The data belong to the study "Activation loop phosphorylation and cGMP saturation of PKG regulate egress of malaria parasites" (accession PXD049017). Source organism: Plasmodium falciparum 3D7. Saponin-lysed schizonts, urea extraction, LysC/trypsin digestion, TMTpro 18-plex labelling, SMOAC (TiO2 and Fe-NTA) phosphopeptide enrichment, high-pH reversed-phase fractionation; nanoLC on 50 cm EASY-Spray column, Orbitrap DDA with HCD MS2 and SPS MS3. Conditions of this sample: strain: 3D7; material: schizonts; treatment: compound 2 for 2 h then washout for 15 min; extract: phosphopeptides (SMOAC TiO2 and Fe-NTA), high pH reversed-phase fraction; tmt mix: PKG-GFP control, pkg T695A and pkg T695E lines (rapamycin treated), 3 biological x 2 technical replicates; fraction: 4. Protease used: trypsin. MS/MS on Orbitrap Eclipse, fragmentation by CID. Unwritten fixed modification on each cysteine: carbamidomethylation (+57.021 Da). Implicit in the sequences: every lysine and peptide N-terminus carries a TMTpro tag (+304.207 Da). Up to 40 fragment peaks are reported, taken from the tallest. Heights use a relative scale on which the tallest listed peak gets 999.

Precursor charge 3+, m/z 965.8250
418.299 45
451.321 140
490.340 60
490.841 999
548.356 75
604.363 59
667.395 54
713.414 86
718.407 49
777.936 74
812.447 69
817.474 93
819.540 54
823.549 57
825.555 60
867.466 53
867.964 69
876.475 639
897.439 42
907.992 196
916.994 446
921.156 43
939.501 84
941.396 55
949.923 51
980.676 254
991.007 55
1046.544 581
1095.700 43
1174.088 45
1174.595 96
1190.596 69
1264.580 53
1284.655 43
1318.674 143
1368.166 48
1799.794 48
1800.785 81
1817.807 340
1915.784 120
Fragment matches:
y1 +K	451.321
y3 +PK	980.676
y3(2+)	490.841
y4 +D	1095.700
y4(2+)	548.356
y7(2+) +NSE	713.414
y8(2+) +E	777.936
b1 +L	418.299
b3 +GE	604.363
b4 +N	718.407
b5 +V	817.474
b7 +ND	1046.544
b9 +GA	1174.595
b15	1915.784
y9-98(2+)	812.447
y11-98(2+)	876.475
y13-98(2+)	991.007
y17-98(2+)	1190.596
b15-98	1817.807
b17-98(2+)	1174.088
Call: LGENVNDGAS[+79.9663]ENSEDPKK
Chance of being right: 0.95
Next best: none
Modifications: phosphorylation on S10
Cleavages seen: 11 of 17
Observed mass: 2894.453 Da
Order taken from the database: G2-E3, N6-D7, G8-A9, N12-E14, P16-K17